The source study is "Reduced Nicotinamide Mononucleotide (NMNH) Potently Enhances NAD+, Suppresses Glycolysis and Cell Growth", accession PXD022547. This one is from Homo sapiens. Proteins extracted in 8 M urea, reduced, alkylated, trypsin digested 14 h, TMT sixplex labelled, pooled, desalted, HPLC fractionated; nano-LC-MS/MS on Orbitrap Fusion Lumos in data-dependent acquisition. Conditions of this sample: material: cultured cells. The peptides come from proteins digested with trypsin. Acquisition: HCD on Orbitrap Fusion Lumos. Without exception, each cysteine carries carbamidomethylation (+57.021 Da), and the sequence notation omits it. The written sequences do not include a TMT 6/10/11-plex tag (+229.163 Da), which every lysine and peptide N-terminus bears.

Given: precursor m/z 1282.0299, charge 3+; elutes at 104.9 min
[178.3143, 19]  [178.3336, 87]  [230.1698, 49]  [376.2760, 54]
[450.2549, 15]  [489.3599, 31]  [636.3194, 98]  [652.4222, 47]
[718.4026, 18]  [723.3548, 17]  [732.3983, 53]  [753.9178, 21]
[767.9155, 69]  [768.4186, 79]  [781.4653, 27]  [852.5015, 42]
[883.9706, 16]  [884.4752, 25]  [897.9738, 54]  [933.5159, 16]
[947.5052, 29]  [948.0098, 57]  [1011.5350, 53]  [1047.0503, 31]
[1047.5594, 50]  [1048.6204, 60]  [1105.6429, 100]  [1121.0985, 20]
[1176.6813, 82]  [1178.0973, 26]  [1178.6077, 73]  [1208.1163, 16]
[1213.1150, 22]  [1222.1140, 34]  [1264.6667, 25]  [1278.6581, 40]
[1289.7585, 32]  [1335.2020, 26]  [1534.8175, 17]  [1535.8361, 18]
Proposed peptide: GYADSPSKAGAAPYVQAFDSLLAGPVAEYLK
Match probability: 0.99
Mods: only the fixed ones
Calculated mass: 3843.0703 Da
Explained intensity: 72%
Backbone bonds with an ion: 19 of 30
Source protein: Adenylyl cyclase-associated protein 1 (CAP1, Q01518)
Location: 30-60
Fragment matches: tag ion = 230.1698, y1 = 376.2760, b2 = 450.2549, y2 = 489.3599, b4 = 636.3194, y3 = 652.4222, b5 = 723.3548, b11++ = 732.3983, b12++ = 767.9155, b12++ isotope = 768.4186, y4 = 781.4653, y5 = 852.5015, b14++ = 897.9738, b15++ = 947.5052, b15++ isotope = 948.0098, b16++ = 1011.5350, b17++ = 1047.0503, b17++ isotope = 1047.5594, y7 = 1048.6204, y8 = 1105.6429, y9 = 1176.6813, b19++ = 1178.0973, b20-NH3++ = 1213.1150, y10 = 1289.7585, b12 = 1534.8175